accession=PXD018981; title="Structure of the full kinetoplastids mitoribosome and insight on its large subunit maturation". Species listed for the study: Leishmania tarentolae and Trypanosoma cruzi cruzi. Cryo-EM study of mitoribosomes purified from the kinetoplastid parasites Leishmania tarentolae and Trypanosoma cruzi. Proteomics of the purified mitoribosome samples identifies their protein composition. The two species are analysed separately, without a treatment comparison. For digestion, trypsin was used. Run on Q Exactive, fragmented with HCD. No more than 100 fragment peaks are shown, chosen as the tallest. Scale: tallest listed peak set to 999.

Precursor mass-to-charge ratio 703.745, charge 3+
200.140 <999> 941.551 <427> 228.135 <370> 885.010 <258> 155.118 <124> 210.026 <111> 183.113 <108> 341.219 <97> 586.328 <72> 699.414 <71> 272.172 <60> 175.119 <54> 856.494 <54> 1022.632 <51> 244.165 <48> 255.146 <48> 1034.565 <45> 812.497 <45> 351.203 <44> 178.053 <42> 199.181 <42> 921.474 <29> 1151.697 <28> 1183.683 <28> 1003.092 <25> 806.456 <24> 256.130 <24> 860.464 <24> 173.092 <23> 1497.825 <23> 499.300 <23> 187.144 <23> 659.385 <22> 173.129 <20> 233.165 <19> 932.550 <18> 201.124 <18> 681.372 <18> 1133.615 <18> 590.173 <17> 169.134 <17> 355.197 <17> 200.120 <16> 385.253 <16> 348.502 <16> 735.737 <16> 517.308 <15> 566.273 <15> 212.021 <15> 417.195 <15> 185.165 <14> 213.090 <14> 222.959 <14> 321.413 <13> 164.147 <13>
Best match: NILGGTVFREPIIISNIPR
Reliability: very high
Mods: none
Intensity explained: 74%
Precursor neutral mass: 2108.213 Da
Fragment annotation: 173.129 is int. TV-CO, 175.119 is y1, 183.113 is int. TV-H2O, 200.140 is a2, 201.124 is int. TV, 228.135 is b2, 255.146 is y2-NH3, 272.172 is y2, 341.219 is b3, 385.253 is y3, 499.300 is y4, 586.328 is y5, 699.414 is y6, 812.497 is y7, 856.494 is y15++, 885.010 is y16++, 932.550 is y17-H2O++, 941.551 is y17++, 1022.632 is y9, 1151.697 is y10